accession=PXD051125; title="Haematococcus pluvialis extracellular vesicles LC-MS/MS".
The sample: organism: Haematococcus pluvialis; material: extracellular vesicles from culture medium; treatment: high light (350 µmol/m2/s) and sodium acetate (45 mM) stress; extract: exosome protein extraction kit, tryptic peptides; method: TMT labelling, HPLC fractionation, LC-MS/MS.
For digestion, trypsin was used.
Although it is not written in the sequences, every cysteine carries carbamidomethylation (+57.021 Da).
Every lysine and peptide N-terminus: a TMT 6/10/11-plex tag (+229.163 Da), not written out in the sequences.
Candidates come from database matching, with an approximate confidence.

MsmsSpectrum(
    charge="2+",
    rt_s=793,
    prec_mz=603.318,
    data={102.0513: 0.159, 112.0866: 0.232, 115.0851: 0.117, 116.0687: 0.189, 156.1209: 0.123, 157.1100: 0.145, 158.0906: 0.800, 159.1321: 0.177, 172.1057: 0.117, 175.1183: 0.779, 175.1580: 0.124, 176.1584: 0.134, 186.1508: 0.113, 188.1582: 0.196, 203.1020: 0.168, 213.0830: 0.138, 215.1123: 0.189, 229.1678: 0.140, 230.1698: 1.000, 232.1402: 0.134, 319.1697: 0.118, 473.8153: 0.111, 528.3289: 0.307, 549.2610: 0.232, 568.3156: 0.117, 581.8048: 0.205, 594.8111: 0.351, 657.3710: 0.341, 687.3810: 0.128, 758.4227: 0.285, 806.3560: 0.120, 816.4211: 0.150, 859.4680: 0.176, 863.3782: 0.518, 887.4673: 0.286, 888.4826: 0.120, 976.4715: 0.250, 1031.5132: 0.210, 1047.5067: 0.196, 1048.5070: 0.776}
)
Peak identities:
mz,ion
175.12,y1 +R
232.14,y2 +G
319.17,y3 +S
549.26,y5 +TE
806.36,y8 +GAE
863.38,y9 +G
528.33,b4
657.37,b5 +E
758.42,b6 +T
887.47,b7 +E
1031.51,b9 +SG
158.09,y1-NH3
215.11,y2-NH3
859.47,a7
594.81,parent-NH3²⁺
112.09,immonium R-NH3
230.17,tag ion
Rank 1: IGGAETESGR
Conf.: secure, 99%
Could also be: nothing close
Modifications: only the fixed ones | Elemental formula: C46[13C]4H85N14[15N]O19 | Termini: one end was not made by the enzyme | Order not shown by the fragments: G3-A4